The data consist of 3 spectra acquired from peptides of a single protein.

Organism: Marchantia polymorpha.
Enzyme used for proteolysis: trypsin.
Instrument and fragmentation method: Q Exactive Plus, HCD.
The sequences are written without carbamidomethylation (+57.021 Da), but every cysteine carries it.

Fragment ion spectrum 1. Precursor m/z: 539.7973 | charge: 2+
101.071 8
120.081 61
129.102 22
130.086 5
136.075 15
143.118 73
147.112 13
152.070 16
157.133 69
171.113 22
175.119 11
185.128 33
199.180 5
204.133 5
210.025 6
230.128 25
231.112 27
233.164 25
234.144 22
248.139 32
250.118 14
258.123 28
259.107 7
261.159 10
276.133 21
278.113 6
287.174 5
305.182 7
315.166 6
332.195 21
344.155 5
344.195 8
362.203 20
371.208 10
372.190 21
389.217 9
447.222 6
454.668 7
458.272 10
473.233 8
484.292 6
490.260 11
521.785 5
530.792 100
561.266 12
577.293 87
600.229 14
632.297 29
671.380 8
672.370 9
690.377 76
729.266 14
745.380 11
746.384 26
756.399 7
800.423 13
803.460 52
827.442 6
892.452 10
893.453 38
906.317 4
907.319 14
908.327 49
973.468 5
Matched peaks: y1 at 147.112, y2 at 234.144, y3 at 305.182, y4 at 362.203, y5 at 490.260, y6 at 577.293, y7 at 690.377, y8 at 803.460, b2 at 276.133, b3 at 389.217, y1-H2O at 129.102, y1-NH3 at 130.086, y4-H2O at 344.195, y5-NH3 at 473.233, y7-H2O at 672.370, b2-H2O at 258.123, b2-NH3 at 259.107, b3-H2O at 371.208, b3-NH3 at 372.190, b4-H2O at 484.292, b7-H2O at 756.399, b8-H2O at 827.442, a1 at 101.071, a2 at 248.139, parent-H2O 2+ at 530.792, int(FI-CO) at 233.164, int(FI) at 261.159, int(SQGA) at 344.155, Imm-F at 120.081
Best match: QFILSQGASK [confident]

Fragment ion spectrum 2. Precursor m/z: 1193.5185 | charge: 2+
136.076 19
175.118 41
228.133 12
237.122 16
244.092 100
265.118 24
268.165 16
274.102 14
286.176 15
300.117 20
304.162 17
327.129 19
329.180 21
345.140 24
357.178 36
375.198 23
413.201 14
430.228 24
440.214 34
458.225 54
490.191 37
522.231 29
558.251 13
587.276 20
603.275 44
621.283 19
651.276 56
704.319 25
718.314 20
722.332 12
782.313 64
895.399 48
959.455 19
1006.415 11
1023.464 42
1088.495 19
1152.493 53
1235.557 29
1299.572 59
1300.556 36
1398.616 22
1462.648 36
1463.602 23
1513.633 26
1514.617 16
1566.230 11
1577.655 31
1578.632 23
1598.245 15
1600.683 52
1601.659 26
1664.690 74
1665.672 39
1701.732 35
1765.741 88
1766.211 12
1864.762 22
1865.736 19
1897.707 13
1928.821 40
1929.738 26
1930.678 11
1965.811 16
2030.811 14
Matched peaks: y1 at 175.118, y2 at 304.162, y3 at 375.198, y4 at 522.231, y5 at 651.276, y6 at 782.313, y7 at 895.399, y8 at 1023.464, y9 at 1152.493, y10 at 1299.572, y11 at 1462.648, y12 at 1577.655, y13 at 1664.690, y14 at 1765.741, y15 at 1928.821, b3 at 244.092, b4 at 357.178, b5 at 458.225, b6 at 621.283, b7 at 722.332, b16 at 1864.762, y5-CH4SO at 587.276, y6-CH4SO at 718.314, y8-CH4SO at 959.455, y8-NH3 at 1006.415, y9-CH4SO at 1088.495, y13-CH4SO at 1600.683, y14-CH4SO at 1701.732, b5-H2O at 440.214, b6-H2O at 603.275, b7-H2O at 704.319, a4 at 329.180, a5 at 430.228, int(TY-CO) at 237.122, int(TY) at 265.118, int(ALT-H2O) at 268.165, int(ALT) at 286.176, Imm-Y at 136.076
Best match: GDALTYTSDYFEQLMEM[Oxidation]AER [confident]

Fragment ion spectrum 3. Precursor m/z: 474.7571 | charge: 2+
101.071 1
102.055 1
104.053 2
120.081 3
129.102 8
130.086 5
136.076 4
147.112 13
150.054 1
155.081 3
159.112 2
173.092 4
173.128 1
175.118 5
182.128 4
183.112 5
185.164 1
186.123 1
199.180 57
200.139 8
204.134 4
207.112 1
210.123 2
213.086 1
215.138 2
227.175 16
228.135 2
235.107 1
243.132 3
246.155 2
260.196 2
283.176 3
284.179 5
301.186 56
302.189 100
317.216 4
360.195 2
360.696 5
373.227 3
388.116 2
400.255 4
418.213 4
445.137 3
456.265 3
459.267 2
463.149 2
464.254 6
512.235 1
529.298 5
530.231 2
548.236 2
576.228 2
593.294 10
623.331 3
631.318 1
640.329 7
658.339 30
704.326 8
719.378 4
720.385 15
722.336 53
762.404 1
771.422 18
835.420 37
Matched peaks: y1 at 147.112, y2 at 260.196, y3 at 317.216, y4 at 464.254, y5 at 593.294, y6 at 722.336, y7 at 835.420, y7 2+ at 418.213, b2 at 227.175, y1-H2O at 129.102, y1-NH3 at 130.086, y4-CH4SO at 400.255, y5-CH4SO at 529.298, y6-CH4SO at 658.339, y6-H2O at 704.326, y7-CH4SO at 771.422, a2 at 199.180, int(EEM[Oxidation]G) at 463.149, Imm-E at 102.055, Imm-M at 104.053
Best match: ILEEM[Oxidation]GLK [confident]

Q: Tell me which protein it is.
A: glutamate--tRNA ligase (AXG93_3217s1490, A0A176VXX8).

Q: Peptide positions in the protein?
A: GDALTYTSDYFEQLMEMAER (279-298), ILEEMGLK (425-432), QFILSQGASK (489-498).

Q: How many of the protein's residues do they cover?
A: 38 of 727 residues (5%).